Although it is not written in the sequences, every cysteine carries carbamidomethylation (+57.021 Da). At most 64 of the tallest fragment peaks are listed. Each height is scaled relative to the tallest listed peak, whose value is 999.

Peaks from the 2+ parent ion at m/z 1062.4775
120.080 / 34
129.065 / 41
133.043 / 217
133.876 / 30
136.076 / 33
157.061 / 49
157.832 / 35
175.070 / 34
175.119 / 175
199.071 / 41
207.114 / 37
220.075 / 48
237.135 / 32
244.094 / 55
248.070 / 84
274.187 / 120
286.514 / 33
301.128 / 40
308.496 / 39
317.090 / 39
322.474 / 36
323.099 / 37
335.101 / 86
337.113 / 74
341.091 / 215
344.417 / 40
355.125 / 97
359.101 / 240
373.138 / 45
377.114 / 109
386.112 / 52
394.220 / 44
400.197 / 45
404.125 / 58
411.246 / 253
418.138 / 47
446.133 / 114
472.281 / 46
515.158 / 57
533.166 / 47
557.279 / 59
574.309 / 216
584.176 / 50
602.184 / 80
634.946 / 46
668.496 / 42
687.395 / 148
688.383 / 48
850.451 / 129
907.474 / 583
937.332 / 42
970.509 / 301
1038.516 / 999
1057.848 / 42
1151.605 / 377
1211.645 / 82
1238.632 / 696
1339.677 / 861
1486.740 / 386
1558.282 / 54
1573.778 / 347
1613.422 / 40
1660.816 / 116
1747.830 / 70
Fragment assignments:
y8 1038.516
y11 1339.677
y10 1238.632
y7 907.474
y12 1486.740
y9 1151.605
y13 1573.778
y3 411.246
b3-H2O 359.101
imm(C(cam)) 133.043
y4 574.309
y1 175.119
y5 687.395
y6 850.451
y2 274.187
y14 1660.816
b4-H2O 446.133
b3 377.114
internal SCS 335.101
internal SC 248.070
y15 1747.830
y4-NH3 557.279
internal SS-H2O 157.061
internal SC-CO 220.075
b5-H2O 533.166
internal YHV 400.197
y3-NH3 394.220
b2-H2O 199.071
internal YH 301.128
internal SCS-H2O 317.090
internal SS 175.070
imm(F) 120.080
imm(Y) 136.076
internal HV 237.135
Call: ESCSSSFTSIMGYLYHVR (99%)
Mods: only the fixed ones
Elemental formula: C92H138N24O30S2
Monoisotopic mass: 2122.9452 Da
Share of listed intensity explained: 78%
Bond coverage: 15 of 17
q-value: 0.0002
Measured neutral mass: 2122.940 Da
Order taken from the database: E1-C3

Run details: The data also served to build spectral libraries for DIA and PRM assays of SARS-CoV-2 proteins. Proteins were cut into peptides with trypsin. Spectrometer: Orbitrap Fusion Lumos.